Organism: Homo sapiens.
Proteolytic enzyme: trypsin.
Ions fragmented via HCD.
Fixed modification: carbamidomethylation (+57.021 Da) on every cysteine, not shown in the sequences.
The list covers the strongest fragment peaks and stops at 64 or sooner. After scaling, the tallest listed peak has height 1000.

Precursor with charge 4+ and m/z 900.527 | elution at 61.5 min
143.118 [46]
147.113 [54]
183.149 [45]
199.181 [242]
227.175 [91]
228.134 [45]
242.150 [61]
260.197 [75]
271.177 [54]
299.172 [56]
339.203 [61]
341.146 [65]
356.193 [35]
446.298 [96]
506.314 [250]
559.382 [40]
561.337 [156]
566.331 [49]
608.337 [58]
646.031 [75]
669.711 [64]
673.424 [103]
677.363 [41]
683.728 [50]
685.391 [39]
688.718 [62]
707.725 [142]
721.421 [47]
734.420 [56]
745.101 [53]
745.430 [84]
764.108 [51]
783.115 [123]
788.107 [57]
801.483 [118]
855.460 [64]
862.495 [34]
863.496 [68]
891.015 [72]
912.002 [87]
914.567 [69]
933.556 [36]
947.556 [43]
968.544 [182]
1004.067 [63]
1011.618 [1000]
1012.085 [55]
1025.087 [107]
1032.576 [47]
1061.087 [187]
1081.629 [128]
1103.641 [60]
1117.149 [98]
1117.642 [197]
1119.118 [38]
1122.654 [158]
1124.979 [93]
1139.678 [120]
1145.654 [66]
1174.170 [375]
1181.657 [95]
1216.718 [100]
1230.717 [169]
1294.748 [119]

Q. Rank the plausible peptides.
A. LLPQDPKKRASVRMISDLIAGGIQPLQNLSVLK
Conf.: high
Not ruled out: none found

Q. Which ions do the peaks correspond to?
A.
147.11,y1
260.20,y2
446.30,y4
559.38,y5
673.42,y6
801.48,y7
914.57,y8
1011.62,y9
506.31,y9^2
1139.68,y10
1124.98,y31^3
227.18,b2
968.54,b17^2
646.03,b17^3
1025.09,b18^2
683.73,b18^3
1081.63,b19^2
721.42,b19^3
1117.15,b20^2
745.10,b20^3
1145.65,b21^2
764.11,b21^3
1174.17,b22^2
783.12,b22^3
1230.72,b23^2
1294.75,b24^2
863.50,b24^3
1122.65,y10-17
561.34,y10-18^2
1216.72,b11-18
199.18,a2
228.13,internal-NL
242.15,internal-IQ
299.17,internal-GIQ
339.20,internal-LPQ
341.15,internal-PQD
356.19,internal-LQN
566.33,internal-PLQNL
745.43,b20^3 13C
1117.64,b20^2 13C

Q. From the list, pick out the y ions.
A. y1, y2, y4, y5, y6, y7, y8, y9, y10 and y31.

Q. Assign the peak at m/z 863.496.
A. The peak at m/z 863.496 comes from b24^3, that is, the first 24 residues (LLPQDPKKRASVRMISDLIAGGIQ), charge 3+.

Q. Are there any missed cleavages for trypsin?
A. n = 4; after K7, K8, R9 and R13.

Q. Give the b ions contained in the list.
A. b2, b17, b18, b19, b20, b21, b22, b23 and b24.